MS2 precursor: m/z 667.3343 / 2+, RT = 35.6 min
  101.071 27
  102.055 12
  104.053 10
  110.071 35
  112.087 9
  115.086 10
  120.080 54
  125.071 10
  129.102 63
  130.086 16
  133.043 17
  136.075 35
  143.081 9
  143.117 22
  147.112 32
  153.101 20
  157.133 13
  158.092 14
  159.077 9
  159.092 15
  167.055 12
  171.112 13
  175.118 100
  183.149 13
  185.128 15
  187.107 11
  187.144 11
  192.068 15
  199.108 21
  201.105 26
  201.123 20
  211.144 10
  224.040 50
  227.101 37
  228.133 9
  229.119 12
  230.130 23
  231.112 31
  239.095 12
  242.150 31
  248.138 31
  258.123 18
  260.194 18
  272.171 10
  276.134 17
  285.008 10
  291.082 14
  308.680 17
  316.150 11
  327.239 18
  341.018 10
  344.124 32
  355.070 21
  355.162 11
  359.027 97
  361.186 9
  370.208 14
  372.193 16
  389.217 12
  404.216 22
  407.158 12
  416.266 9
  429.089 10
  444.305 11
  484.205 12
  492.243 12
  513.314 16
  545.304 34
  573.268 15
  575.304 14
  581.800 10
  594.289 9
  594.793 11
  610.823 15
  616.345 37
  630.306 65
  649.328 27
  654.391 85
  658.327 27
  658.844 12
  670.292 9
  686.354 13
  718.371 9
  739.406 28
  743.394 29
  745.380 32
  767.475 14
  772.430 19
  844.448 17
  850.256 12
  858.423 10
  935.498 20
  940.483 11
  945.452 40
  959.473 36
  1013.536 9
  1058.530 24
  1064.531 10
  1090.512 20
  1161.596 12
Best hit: QFISDLPEGAEK
Chance of being right: 99%
Monoisotopic mass: 1332.6561 Da | Bond coverage: 8 of 11 | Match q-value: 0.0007 | Precursor neutral mass: 1332.654 Da | Stretches of unproven order: Q1-F2, P7-E8, G9-A10
Peak identities:
101.071	a1
102.055	imm(E)
120.080	imm(F)
129.102	y1-H2O
130.086	y1-NH3
147.112	y1
248.138	a2
258.123	b2-H2O
276.134	b2
316.150	int ISD
355.162	int PEGA
372.193	y7(2+)
389.217	b3
404.216	y4
484.205	int PEGAE
573.268	b5-H2O
594.289	y11-H2O(2+)
594.793	y11-NH3(2+)
630.306	y6
658.327	precursor-H2O(2+)
686.354	b6-H2O
743.394	y7
858.423	y8
945.452	y9
1058.530	b10

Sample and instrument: Digestion protease: trypsin. Spectrometer: Q Exactive HF.